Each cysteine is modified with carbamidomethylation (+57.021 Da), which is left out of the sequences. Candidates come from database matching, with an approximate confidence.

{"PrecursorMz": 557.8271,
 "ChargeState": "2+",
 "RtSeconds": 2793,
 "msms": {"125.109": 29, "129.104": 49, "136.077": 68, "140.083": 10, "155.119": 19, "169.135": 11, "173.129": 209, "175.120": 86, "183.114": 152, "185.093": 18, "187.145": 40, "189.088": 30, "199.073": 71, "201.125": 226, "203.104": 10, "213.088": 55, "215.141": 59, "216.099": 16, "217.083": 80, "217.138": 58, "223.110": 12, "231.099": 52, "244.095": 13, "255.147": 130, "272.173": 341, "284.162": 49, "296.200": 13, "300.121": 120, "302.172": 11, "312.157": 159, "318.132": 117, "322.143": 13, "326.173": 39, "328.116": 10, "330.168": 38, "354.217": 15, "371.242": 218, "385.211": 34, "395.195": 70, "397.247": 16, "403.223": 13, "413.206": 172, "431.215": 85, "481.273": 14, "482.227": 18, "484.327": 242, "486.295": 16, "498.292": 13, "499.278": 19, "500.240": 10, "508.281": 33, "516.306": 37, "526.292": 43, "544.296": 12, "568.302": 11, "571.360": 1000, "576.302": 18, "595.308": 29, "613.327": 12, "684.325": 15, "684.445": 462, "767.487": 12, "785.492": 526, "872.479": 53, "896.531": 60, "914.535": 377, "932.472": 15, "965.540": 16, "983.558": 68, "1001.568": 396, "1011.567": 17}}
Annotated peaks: y5 = 571.360; y7 = 785.492; y6 = 684.445; y9 = 1001.568; y8 = 914.535; y2 = 272.173; y4 = 484.327; b2 = 201.125; y3 = 371.242; a2 = 173.129; b4-H2O = 413.206; b3-H2O = 312.157; b2-H2O = 183.114; y2-NH3 = 255.147; internal SQ[+0.9840]T-H2O = 300.121; internal SQ[+0.9840]T = 318.132; y1 = 175.120; b4 = 431.215; internal SQ[+0.9840] = 217.083; internal SQ[+0.9840]-H2O = 199.073; y9-H2O = 983.558; y8-H2O = 896.531; internal TL = 215.141; internal Q[+0.9840]T-H2O = 213.088; internal Q[+0.9840]T = 231.099; b5-H2O = 526.292; internal TL-CO = 187.145; b3 = 330.168; a5 = 516.306; internal SQ[+0.9840]-CO = 189.088; internal SLVP = 397.247; y3-NH3 = 354.217; a4 = 403.223; b5 = 544.296; y7-H2O = 767.487; b6-H2O = 613.327; a3 = 302.172; internal Q[+0.9840]T-CO = 203.104
Likeliest peptide: LSQ[+0.9840]TLSLVPR (very high)
Modifications: deamidation on Q3 | Elemental formula: C49H87N13O16 | Monoisotopic mass: 1113.6394 Da | Error: +0.2 ppm | Cleavages seen: 9 of 9 | Organism: Homo sapiens | Order not shown by the fragments: none

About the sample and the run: Sample organism: Homo sapiens. Enzyme: trypsin. Note that fragmentation was by HCD.